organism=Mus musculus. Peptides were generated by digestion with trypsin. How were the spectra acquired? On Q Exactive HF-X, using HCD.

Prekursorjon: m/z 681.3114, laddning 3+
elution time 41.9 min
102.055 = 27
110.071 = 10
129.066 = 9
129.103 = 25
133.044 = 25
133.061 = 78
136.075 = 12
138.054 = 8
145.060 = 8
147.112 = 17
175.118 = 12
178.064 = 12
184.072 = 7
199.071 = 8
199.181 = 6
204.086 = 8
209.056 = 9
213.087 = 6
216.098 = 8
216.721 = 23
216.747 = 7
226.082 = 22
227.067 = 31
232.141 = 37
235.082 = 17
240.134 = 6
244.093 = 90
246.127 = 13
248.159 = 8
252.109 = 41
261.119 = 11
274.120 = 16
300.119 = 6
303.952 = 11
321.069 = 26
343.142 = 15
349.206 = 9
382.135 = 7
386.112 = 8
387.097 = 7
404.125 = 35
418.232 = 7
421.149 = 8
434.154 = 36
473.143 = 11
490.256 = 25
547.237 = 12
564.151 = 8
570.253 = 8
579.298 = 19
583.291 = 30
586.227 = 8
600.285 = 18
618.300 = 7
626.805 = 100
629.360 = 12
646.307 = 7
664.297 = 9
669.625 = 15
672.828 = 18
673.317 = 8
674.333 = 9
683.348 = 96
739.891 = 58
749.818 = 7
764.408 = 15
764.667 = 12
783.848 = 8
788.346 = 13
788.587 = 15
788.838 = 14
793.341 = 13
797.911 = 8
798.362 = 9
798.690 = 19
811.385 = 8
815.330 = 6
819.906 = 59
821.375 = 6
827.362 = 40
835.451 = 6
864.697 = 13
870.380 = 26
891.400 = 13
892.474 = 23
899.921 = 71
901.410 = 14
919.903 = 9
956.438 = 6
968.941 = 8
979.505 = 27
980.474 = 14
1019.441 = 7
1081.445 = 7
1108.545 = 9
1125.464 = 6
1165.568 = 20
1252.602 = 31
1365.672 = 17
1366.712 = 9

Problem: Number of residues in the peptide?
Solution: The peptide has 19 residues.

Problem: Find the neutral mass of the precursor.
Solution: 2040.912 Da, where the mass equals 3 times (m/z − 1.00728).

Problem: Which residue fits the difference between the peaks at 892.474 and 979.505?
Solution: Difference 87.031, in line with serine (S) (residue mass 87.032).

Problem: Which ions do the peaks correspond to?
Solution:
mz,ion
147.112,y1
248.159,y2
349.206,y3
579.298,y5
764.408,y7
835.451,y8
418.232,y8²⁺
892.474,y9
979.505,y10
490.256,y10²⁺
1108.545,y11
1165.568,y12
583.291,y12²⁺
1252.602,y13
626.805,y13²⁺
1365.672,y14
683.348,y14²⁺
739.891,y15²⁺
819.906,y16²⁺
899.921,y17²⁺
600.285,y17³⁺
244.093,b2
404.125,b3
564.151,b4
129.103,y1-H2O
618.300,y13-NH3²⁺
674.333,y14-H2O²⁺
811.385,y16-NH3²⁺
891.400,y17-NH3²⁺
226.082,b2-H2O
227.067,b2-NH3
386.112,b3-H2O
387.097,b3-NH3
216.098,a2
129.066,internal GA
145.060,internal SG
246.127,internal C[Carbamidomethyl]I-CO
274.120,internal C[Carbamidomethyl]I
321.069,internal C[Carbamidomethyl]C[Carbamidomethyl]
434.154,internal C[Carbamidomethyl]C[Carbamidomethyl]I
547.237,internal C[Carbamidomethyl]C[Carbamidomethyl]II
102.055,imm(E)
133.044,imm(C(cam))

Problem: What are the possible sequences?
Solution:
* DQC[Carbamidomethyl]C[Carbamidomethyl]IISGESGAGKTETTK, probability 99%